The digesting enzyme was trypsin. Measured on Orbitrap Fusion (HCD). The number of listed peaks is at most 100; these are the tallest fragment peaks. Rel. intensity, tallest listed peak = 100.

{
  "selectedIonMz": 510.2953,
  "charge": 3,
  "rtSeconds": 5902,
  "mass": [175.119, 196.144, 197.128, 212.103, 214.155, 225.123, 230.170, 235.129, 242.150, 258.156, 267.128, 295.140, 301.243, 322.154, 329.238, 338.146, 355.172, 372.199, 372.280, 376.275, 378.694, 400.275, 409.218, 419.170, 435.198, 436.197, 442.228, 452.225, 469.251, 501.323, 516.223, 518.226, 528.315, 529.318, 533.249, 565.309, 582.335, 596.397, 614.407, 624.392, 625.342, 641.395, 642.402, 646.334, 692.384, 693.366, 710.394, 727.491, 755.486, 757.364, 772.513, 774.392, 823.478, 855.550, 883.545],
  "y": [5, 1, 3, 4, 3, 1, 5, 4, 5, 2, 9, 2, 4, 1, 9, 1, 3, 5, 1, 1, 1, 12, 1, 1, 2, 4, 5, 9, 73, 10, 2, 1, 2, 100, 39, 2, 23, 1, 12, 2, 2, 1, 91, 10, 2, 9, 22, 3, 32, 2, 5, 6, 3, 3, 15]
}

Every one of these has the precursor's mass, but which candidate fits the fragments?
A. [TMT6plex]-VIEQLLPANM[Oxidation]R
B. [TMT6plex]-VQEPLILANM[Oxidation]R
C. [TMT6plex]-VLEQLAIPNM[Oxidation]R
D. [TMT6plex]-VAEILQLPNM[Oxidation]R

D fits best. How many b and y ions match? 4 for A, 4 for B, 8 for C and 14 for D.

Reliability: confident
Annotation: y1 = 175.12, int PN = 212.10, int LQ-CO = 214.16, cleaved tag = 230.17, y4-CH4SO++ = 235.13, int LQ = 242.15, y2-CH4SO = 258.16, y4++ = 267.13, a1 = 301.24, y2 = 322.15, b1 = 329.24, y3-CH4SO = 372.20, a2 = 372.28, b2 = 400.28, y3-NH3 = 419.17, y3 = 436.20, y4-CH4SO = 469.25, a3 = 501.32, y4-NH3 = 516.22, b3 = 529.32, y4 = 533.25, y9++ = 565.31, y5-CH4SO = 582.34, a4 = 614.41, b4-H2O = 624.39, b4 = 642.40, y5 = 646.33, y6-CH4SO = 710.39, a5 = 727.49, b5 = 755.49, y6-NH3 = 757.36, y6 = 774.39, y7-CH4SO = 823.48, a6 = 855.55, b6 = 883.55